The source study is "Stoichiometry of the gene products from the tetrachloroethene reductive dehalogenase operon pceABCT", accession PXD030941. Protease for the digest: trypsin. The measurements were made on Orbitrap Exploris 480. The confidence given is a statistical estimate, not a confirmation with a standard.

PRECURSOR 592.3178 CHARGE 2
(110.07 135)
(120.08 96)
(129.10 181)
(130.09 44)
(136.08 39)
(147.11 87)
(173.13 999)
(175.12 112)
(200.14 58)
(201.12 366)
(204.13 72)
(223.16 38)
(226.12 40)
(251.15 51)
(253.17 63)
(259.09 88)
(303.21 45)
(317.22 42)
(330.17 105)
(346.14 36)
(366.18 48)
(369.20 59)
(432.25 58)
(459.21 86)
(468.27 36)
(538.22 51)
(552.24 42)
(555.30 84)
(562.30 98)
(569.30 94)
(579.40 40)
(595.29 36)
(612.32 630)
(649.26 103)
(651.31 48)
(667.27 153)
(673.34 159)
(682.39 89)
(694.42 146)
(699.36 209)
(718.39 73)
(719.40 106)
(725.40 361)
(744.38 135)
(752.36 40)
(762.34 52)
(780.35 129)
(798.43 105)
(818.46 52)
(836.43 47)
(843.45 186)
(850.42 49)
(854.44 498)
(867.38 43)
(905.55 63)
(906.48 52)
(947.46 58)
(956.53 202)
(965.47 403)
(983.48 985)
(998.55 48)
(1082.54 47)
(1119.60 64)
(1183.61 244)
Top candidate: GGASLVHGVQMK (confidence 90%)
Modified residues: none
Chemical formula: C50H86N16O15S
Calculated monoisotopic mass: 1182.6179 Da
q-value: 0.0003
Precursor neutral mass: 1182.621 Da
Residues the ladder does not order: G1-A3, S4-L5, G8-Q10
What each peak is: 147.11 (y1+); 562.30 (y5+); 699.36 (y6+); 798.43 (y7+); 998.55 (y9+); 906.48 (b10+); 129.10 (y1-H2O+); 130.09 (y1-NH3+); 110.07 (immonium H)